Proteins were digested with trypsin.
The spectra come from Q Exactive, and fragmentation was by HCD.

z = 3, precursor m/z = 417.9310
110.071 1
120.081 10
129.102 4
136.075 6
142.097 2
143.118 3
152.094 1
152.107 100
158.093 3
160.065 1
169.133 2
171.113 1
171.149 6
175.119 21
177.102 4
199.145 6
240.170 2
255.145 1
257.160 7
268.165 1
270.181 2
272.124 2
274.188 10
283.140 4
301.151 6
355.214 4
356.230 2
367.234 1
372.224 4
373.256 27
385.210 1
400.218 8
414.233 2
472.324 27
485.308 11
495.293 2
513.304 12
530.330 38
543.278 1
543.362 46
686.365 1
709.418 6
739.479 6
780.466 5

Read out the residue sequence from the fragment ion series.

The 3+ precursor ion, m/z 417.9310, has neutral mass 1250.771 Da.

The y ions, taken from the C-terminus, build up from water plus a proton (19.018):
y1 175.119: +156.101 = R
y2 274.188: +99.069 = V
y3 373.256: +99.068 = V
y4 472.324: +99.068 = V
y5 543.362: +71.038 = A
y 739.479: +196.117 = a gap (could be P + V, in either order)
The whole peptide (MH+) lies 512.30 above the last y ion, matching an unassigned stretch

Beginning at a proton (1.007), read the b ions from the N-terminus:
b 301.151: +300.144 = an unassigned stretch
b 400.218: +99.067 = V
b 513.304: +113.086 = L/I
b 709.418: +196.114 = a gap (could be P + V, in either order)
b 780.466: +71.048 = A

Sequence with mass gaps: <gap 300.144>VL<gap 196.114>AVVVR. Each L may be isoleucine.

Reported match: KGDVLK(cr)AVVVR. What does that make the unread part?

300.144: KGD, 300.143 by calculation
196.114: K(cr), 196.121 by calculation
The peptide's calculated mass is 1250.771 Da.

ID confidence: high
Peak identities: 175.119 y1, 274.188 y2, 373.256 y3, 472.324 y4, 543.362 y5, 739.479 y6, 301.151 b3, 400.218 b4, 513.304 b5, 709.418 b6, 355.214 b6^2, 780.466 b7, 158.093 y1-NH3, 257.160 y2-NH3, 356.230 y3-NH3, 283.140 b3-H2O, 495.293 b5-H2O, 530.330 b10-H2O^2, 372.224 a4, 485.308 a5, 143.118 int. AV-CO, 171.113 int. AV, 171.149 int. VV-CO, 199.145 int. VV, 240.170 int. K(cr)A-CO, 268.165 int. K(cr)A, 270.181 int. AVV, 272.124 int. GDV, 367.234 int. K(cr)AV, 385.210 int. GDVL